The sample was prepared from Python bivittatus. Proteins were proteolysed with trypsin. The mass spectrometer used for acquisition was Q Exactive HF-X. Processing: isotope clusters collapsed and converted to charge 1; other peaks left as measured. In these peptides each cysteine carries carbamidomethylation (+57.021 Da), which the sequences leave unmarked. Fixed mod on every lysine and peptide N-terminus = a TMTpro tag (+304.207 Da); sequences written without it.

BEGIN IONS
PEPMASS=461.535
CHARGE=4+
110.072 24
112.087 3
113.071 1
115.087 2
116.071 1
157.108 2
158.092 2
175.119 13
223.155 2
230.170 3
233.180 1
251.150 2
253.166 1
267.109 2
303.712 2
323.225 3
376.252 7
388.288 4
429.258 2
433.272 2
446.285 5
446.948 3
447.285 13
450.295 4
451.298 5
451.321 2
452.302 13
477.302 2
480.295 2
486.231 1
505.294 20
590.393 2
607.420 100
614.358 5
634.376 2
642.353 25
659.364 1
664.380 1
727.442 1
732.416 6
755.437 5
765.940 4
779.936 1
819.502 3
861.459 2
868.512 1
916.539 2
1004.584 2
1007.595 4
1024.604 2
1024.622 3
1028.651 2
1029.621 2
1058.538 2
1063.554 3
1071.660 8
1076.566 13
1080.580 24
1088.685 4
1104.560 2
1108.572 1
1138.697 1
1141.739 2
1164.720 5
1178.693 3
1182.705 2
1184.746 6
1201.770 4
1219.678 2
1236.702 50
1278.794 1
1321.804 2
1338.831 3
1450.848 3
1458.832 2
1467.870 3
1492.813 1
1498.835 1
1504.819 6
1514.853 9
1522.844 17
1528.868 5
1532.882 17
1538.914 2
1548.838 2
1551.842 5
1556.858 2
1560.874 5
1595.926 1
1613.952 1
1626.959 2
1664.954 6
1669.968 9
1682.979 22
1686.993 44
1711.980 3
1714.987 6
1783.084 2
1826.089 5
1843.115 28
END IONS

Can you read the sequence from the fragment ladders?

Precursor (4+) at m/z 461.535: neutral mass 1842.111 Da.

Starting from water plus a proton (19.018), the y series reads from the C-terminus:
y1 175.119: +156.101 = R
y2 607.420: +432.301 = K(+304.21)
y4 819.502: +212.082 = possibly D + P (order not shown)
y6 1088.685: +269.183 = possibly L/I + R (order not shown)
y7 1201.770: +113.085 = L/I
y8 1338.831: +137.061 = H
y9 1467.870: +129.039 = E
From: last y ion; to: whole peptide (MH+); difference: 375.25 = A with the terminal +304.21

From a start of one proton (1.007), the b ions read from the N-terminal end:
b1 376.252: +375.245 = A with the terminal +304.21
b2 505.294: +129.042 = E
b3 642.353: +137.059 = H
b4 755.437: +113.084 = L/I
b6 1024.622: +269.185 = possibly L/I + R (order not shown)
b8 1236.702: +212.080 = possibly D + P (order not shown)
MH+ minus water minus the last b ion: 588.41 = possibly K(+304.21) + R (order not shown)

These steps get as far as AEHL[gap 269.185][gap 212.080]KR, leaving the gaps open. Each L may be isoleucine.

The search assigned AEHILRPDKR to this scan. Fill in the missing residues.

269.185 = LR (calculated 269.185)
212.080 = PD (calculated 212.080)
Its calculated mass is 1842.108 Da, and the precursor gives 1842.111.

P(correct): 0.99
Peaks accounted for:
ion	m/z
imm. H	110.07
imm. R-17	112.09
y1-18	157.11
y1-17	158.09
y1	175.12
int. HI-28	223.16
int. HI	251.15
int. EH	267.11
b1	376.25
y8^3+	446.95
a2	477.30
b2	505.29
y2-17	590.39
y2	607.42
a3	614.36
b3	642.35
a4	727.44
b4	755.44
y4	819.50
b6-17	1007.60
b6	1024.62
y6-17	1071.66
y6	1088.69
y7-17	1184.75
y7	1201.77
b8-17	1219.68
b8	1236.70
y8-17	1321.80
y8	1338.83
y9-17	1450.85
y9	1467.87
precursor	1843.12